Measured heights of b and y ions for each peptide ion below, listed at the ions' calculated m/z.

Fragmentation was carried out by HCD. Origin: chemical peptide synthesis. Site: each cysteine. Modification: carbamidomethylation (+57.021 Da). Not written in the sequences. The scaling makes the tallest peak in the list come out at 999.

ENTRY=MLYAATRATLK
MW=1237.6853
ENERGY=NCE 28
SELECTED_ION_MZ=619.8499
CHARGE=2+
Mass, rel. int., label
147.113, 175, y1
245.132, 543, b2
260.197, 101, y2
361.245, 27, y3
380.737, 12, y7++
408.195, 198, b3
416.256, 44, y8++
432.282, 29, y4
439.731, 15, b8++
479.232, 51, b4
490.255, 33, b9++
497.788, 693, y9++
550.269, 9, b5
554.330, 287, y10++
588.383, 31, y5
689.430, 187, y6
760.468, 402, y7
807.418, 26, b7
831.505, 636, y8
878.455, 43, b8
979.503, 145, b9
994.568, 999, y9
1092.587, 194, b10
1107.652, 108, y10

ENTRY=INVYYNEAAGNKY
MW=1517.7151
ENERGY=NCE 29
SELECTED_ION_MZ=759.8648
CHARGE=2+
Mass, rel. int., label
182.081, 12, y1
228.134, 999, b2
310.176, 83, y2
327.203, 319, b3
424.219, 32, y3
481.241, 109, y4
490.266, 29, b4
515.235, 4, y9++
552.278, 111, y5
596.767, 7, y10++
623.315, 88, y6
646.301, 4, y11++
653.329, 10, b5
752.357, 44, y7
767.372, 4, b6
866.400, 124, y8
896.415, 6, b7
967.452, 5, b8
1029.464, 227, y9
1038.489, 3, b9
1095.510, 1, b10
1192.527, 272, y10
1291.595, 126, y11
1405.638, 39, y12

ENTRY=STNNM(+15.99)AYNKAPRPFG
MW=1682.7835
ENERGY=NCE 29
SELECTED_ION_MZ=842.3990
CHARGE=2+
Mass, rel. int., label
320.160, 145, y3
564.208, 144, b5
573.314, 999, y5
644.352, 580, y6
691.338, 121, y12++
748.359, 268, y13++
772.446, 215, y7
886.489, 362, y8
1049.553, 323, y9
1111.484, 177, b10
1120.590, 298, y10

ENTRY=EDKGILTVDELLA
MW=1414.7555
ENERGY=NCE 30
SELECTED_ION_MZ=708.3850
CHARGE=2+
Mass, rel. int., label
203.139, 739, y2
245.077, 340, b2
316.223, 46, y3
430.193, 23, b4
486.256, 196, b9++
543.277, 237, b5
550.777, 380, b10++
607.319, 69, b11++
656.361, 275, b6
757.409, 128, b7
856.477, 187, b8
971.504, 271, b9
1100.547, 999, b10
1213.631, 633, b11

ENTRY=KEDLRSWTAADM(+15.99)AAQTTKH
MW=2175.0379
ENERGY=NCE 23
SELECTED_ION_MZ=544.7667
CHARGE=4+
Mass, rel. int., label
156.077, 773, y1
243.637, 27, y4++
284.172, 43, y2
307.666, 123, y5++
321.682, 20, b5++
343.185, 191, y6++
373.172, 433, b3
378.704, 76, y7++
385.219, 89, y3
425.211, 63, b11+++
452.221, 145, y8++
458.238, 29, b7++
474.222, 711, b12+++
486.267, 372, y4
497.901, 171, b13+++
508.762, 56, b8++
509.735, 43, y9++
512.237, 107, y14+++
521.580, 145, b14+++
579.799, 176, b10++
597.949, 41, b16+++
601.965, 999, y16+++
614.326, 657, y5
631.296, 55, y12++
637.312, 714, b11++
640.307, 254, y17+++
683.322, 700, y18+++
685.363, 246, y6
710.830, 576, b12++
746.348, 588, b13++
756.400, 117, y7
781.867, 169, b14++
845.896, 52, b15++
845.902, 52, y15++
946.944, 70, b17++

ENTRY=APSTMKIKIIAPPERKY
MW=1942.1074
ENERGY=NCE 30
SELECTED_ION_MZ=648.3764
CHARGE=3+
Mass, rel. int., label
169.097, 198, b2
182.081, 398, y1
256.129, 46, b3
310.176, 28, y2
346.690, 73, y5++
357.177, 25, b4
395.216, 859, y6++
429.249, 83, b8++
430.735, 88, y7++
485.791, 138, b9++
487.277, 23, y8++
488.217, 22, b5
542.333, 257, b10++
577.852, 149, b11++
595.320, 44, y4
616.312, 65, b6
692.373, 352, y5
729.396, 88, b7
789.425, 999, y6
844.500, 50, y14++
857.491, 86, b8
860.462, 385, y7
888.016, 176, y15++
936.542, 51, y16++
970.575, 82, b9
973.547, 181, y8
1083.659, 65, b10
1086.631, 74, y9
1154.697, 72, b11

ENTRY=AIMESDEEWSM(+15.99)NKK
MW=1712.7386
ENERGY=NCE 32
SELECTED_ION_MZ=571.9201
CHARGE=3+
Mass, rel. int., label
147.113, 118, y1
185.128, 430, b2
275.208, 51, y2
316.169, 32, b3
389.251, 86, y3
405.202, 19, y6++
469.724, 23, y7++
534.245, 93, y8++
536.286, 63, y4
591.758, 76, y9++
623.318, 259, y5
635.274, 452, y10++
699.796, 395, y11++
765.316, 999, y12++
809.397, 224, y6
821.858, 24, y13++
938.440, 123, y7
1067.483, 82, y8
1182.510, 65, y9
1269.542, 164, y10
1398.584, 28, y11

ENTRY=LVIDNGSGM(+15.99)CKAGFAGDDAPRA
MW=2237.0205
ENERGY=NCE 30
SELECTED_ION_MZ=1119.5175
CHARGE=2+
Mass, rel. int., label
213.160, 221, b2
343.209, 267, y3
414.246, 999, y4
529.273, 510, y5
701.321, 298, y7
772.358, 280, y8
842.364, 152, y17++
899.386, 474, y18++
919.427, 137, y9
956.899, 220, y19++
976.448, 636, y10
1013.441, 428, y20++
1047.485, 372, y11
1175.580, 135, y12
1335.611, 149, y13
1683.721, 76, y17

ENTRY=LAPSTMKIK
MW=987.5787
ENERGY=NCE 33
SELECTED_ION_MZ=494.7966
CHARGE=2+
Mass, rel. int., label
147.113, 188, y1
185.128, 146, b2
260.197, 54, y2
354.210, 10, y6++
388.292, 67, y3
402.736, 999, y7++
438.255, 59, y8++
470.261, 6, b5
519.332, 68, y4
620.380, 219, y5
707.412, 522, y6
729.396, 20, b7
804.465, 448, y7
842.480, 15, b8
875.502, 41, y8

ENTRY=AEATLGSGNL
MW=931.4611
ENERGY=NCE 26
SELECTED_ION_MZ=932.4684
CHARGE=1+
Mass, rel. int., label
201.087, 102, b2
246.145, 72, y2
272.124, 190, b3
303.166, 64, y3
373.172, 454, b4
390.198, 117, y4
447.220, 873, y5
486.256, 592, b5
543.277, 425, b6
560.304, 999, y6
630.309, 372, b7
661.352, 475, y7
687.331, 237, b8
732.389, 270, y8
801.374, 417, b9
861.431, 37, y9